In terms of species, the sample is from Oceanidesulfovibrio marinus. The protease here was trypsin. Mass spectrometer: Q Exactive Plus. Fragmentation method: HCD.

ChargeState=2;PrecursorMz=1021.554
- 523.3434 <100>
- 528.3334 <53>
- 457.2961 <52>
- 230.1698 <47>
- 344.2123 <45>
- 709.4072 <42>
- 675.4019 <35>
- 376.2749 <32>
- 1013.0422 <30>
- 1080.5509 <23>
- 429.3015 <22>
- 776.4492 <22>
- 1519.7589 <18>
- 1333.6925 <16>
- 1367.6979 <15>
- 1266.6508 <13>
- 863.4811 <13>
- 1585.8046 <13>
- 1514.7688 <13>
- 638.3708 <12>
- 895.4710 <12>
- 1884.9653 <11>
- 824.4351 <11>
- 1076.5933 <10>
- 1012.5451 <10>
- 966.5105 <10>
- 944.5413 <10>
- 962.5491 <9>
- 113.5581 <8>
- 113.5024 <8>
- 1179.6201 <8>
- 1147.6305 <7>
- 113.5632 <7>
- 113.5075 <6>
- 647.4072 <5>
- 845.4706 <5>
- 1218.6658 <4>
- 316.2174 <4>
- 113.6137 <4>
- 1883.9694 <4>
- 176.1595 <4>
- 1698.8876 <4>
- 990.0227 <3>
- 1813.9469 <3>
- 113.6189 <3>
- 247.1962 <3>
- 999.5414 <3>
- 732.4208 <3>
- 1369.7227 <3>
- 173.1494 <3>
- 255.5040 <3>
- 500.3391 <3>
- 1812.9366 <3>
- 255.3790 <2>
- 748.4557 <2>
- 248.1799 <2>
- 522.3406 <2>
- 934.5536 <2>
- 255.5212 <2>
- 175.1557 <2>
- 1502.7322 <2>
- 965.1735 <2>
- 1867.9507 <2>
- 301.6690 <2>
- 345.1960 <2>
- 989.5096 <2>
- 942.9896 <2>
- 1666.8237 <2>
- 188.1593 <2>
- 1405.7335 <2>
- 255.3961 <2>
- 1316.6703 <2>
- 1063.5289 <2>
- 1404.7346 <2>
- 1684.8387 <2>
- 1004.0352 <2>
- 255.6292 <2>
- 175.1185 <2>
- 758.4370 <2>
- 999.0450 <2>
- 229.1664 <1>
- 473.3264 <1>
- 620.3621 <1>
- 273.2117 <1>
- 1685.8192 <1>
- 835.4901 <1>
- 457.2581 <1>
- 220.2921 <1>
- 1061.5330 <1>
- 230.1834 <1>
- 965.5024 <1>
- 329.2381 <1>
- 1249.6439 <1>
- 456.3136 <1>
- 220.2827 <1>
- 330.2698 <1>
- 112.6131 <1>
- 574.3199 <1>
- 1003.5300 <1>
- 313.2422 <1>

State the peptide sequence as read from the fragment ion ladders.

The 2+ precursor at m/z 1021.554 corresponds to a neutral mass of 2041.093 Da.

y series, C-terminal residue first, counted from water plus a proton (19.018):
y1 376.2749: +357.2571 = K(+229.16)
y2 523.3434: +147.0685 = F
y3 638.3708: +115.0274 = D
y4 709.4072: +71.0364 = A
y5 824.4351: +115.0279 = D
y6 895.4710: +71.0359 = A
y7 966.5105: +71.0395 = A
y8 1080.5509: +114.0404 = N
y9 1179.6201: +99.0692 = V
y10 1266.6508: +87.0307 = S
y11 1367.6979: +101.0471 = T
y12 1514.7688: +147.0709 = F
y13 1585.8046: +71.0358 = A
y14 1698.8876: +113.0830 = L/I
What is left from the last y ion to MH+: 343.21 = N with the terminal +229.16

b series, reading in from the N-terminus, initial value a proton (1.007):
b1 344.2123: +343.2050 = N with the terminal +229.16
b2 457.2961: +113.0838 = L/I
b3 528.3334: +71.0373 = A
b4 675.4019: +147.0685 = F
b5 776.4492: +101.0473 = T
b6 863.4811: +87.0319 = S
b7 962.5491: +99.0680 = V
b8 1076.5933: +114.0442 = N
b9 1147.6305: +71.0372 = A
b10 1218.6658: +71.0353 = A
b11 1333.6925: +115.0267 = D
b12 1404.7346: +71.0421 = A
b13 1519.7589: +115.0243 = D
b14 1666.8237: +147.0648 = F
Remaining mass between the last b ion and MH+ - H2O: 357.27 = K(+229.16)

Result: (tmt)-NIAFTSVNAADADFK(tmt), 2041.089 Da (calculated). These steps cannot tell L from I.

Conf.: 99%
Interpreted peaks: y1 (376.2749); y2 (523.3434); y3 (638.3708); y4 (709.4072); y5 (824.4351); y6 (895.4710); y7 (966.5105); y8 (1080.5509); y9 (1179.6201); y10 (1266.6508); y11 (1367.6979); y12 (1514.7688); y13 (1585.8046); y14 (1698.8876); b1 (344.2123); b2 (457.2961); b3 (528.3334); b4 (675.4019); b5 (776.4492); b6 (863.4811); b7 (962.5491); b8 (1076.5933); b9 (1147.6305); b10 (1218.6658); b11 (1333.6925); b12 (1404.7346); b13 (1519.7589); b14 (1666.8237); y3-18 (620.3621); y8-17 (1063.5289); b5-18 (758.4370); b6-18 (845.4706); b7-18 (944.5413); b11-17 (1316.6703); b13-17 (1502.7322); a1 (316.2174); a2 (429.3015); a3 (500.3391); a4 (647.4072); a5 (748.4557); a6 (835.4901); a7 (934.5536); prec-18^2+ (1012.5451); prec-17^2+ (1013.0422); cleaved tag (230.1698); b12 M+1 (1405.7335)